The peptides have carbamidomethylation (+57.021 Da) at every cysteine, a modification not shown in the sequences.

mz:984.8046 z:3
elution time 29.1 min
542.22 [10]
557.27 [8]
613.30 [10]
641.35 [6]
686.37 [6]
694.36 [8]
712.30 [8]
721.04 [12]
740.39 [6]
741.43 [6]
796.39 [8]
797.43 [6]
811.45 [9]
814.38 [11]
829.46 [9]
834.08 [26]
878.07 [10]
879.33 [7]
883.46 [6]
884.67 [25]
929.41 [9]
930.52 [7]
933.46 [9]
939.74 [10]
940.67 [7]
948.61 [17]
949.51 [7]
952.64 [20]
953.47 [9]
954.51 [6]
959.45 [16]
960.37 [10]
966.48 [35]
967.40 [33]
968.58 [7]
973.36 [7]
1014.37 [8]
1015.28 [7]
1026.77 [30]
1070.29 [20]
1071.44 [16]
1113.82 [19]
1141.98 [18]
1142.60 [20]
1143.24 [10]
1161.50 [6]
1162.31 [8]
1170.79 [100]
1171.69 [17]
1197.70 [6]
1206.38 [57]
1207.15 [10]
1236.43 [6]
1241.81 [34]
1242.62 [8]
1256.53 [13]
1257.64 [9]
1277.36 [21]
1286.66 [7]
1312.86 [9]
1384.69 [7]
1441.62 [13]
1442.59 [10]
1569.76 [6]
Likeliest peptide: GAAEAAAAGGSSGVQTPEPAGHTGGAAASTSLSR
Estimated probability: 90%
Alternatives: none close
Mods: none; Chemical formula: C119H194N40O48; Calculated mass: 2951.3969 Da; Precursor error: -1.7 ppm; Matched intensity: 52%; Bond coverage: 13 of 33; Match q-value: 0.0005; Source protein: Flagellar associated protein (CHLRE_06g280350v5, A0A2K3DPK4); Protein positions: 567-600; Neutral mass: 2951.392 Da; Residues the ladder does not order: G1-E4, G13-V14, E18-R34
Fragment annotation:
m/z 1170.79: y26²⁺
m/z 1206.38: y27²⁺
m/z 1241.81: y28²⁺
m/z 1026.77: y22²⁺
m/z 834.08: y18²⁺
m/z 884.67: y19²⁺
m/z 1277.36: y29²⁺
m/z 1070.29: y23²⁺
m/z 1113.82: y24²⁺
m/z 1141.98: y25²⁺
m/z 948.61: y20²⁺
m/z 959.45: y11-H2O
m/z 814.38: b11
m/z 960.37: y11-H2O isotope
m/z 613.30: b8
m/z 1143.24: b28-H2O²⁺
m/z 542.22: b7
m/z 1312.86: y30²⁺
m/z 796.39: b11-H2O or b19-H2O²⁺
m/z 1286.66: b16
m/z 883.46: b12-H2O
m/z 1569.76: y17

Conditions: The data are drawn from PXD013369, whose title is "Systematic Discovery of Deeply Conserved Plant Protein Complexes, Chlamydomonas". The sample originates from Chlamydomonas reinhardtii. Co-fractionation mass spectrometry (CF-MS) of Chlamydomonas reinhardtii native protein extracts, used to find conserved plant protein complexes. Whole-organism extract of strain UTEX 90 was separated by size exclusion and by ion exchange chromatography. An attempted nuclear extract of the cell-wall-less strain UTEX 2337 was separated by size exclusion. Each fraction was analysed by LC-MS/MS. Recorded for this sample: run type: fraction series; material: whole cells; fraction: 50. The proteins had been digested by trypsin. Dissociation method: CID. Expect fragment mass errors of up to 0.5 m/z.